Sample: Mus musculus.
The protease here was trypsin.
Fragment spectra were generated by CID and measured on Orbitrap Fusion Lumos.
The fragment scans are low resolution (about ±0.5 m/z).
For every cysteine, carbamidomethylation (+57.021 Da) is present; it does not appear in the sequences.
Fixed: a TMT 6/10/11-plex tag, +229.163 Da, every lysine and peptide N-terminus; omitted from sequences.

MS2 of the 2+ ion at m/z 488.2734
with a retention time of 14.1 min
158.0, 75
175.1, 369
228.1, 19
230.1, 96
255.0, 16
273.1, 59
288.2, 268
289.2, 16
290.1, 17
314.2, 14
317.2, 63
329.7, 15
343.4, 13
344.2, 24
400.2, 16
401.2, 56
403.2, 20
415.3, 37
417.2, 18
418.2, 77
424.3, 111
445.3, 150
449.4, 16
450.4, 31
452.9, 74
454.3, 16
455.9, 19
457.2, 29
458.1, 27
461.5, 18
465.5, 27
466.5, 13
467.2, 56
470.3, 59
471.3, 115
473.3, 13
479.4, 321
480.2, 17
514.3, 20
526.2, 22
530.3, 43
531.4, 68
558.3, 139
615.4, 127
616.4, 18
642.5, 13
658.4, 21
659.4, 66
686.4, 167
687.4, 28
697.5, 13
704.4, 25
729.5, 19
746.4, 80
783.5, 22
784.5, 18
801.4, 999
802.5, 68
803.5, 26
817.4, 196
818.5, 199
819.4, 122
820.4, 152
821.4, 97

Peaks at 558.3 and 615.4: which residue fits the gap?
Spacing 57.1 -> glycine (G), residue mass 57.0.

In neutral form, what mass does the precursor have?
974.532 Da = 2 × (m/z − 1.00728).

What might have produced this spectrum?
{"SQIGADR": 0.98}

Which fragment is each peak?
175.1 (y1) | 418.2 (y4) | 531.4 (y5) | 659.4 (y6) | 317.2 (b1) | 445.3 (b2) | 558.3 (b3) | 615.4 (b4) | 686.4 (b5) | 801.4 (b6) | 158.0 (y1-NH3) | 273.1 (y2-NH3) | 344.2 (y3-NH3) | 401.2 (y4-NH3) | 514.3 (y5-NH3) | 783.5 (b6-H2O) | 530.3 (a3) | 658.4 (a5) | 479.4 (precursor-H2O^2+) | 616.4 (b4 iso1) | 687.4 (b5 iso1) | 802.5 (b6 iso1)

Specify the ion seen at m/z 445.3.
The signal at m/z 445.3 corresponds to b2, namely the first 2 residues (SQ), charge 1+.

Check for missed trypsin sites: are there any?
The peptide contains none.

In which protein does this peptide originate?
Collagen alpha-6(VI) chain (Col6a6, Q8C6K9), residues 651 to 657.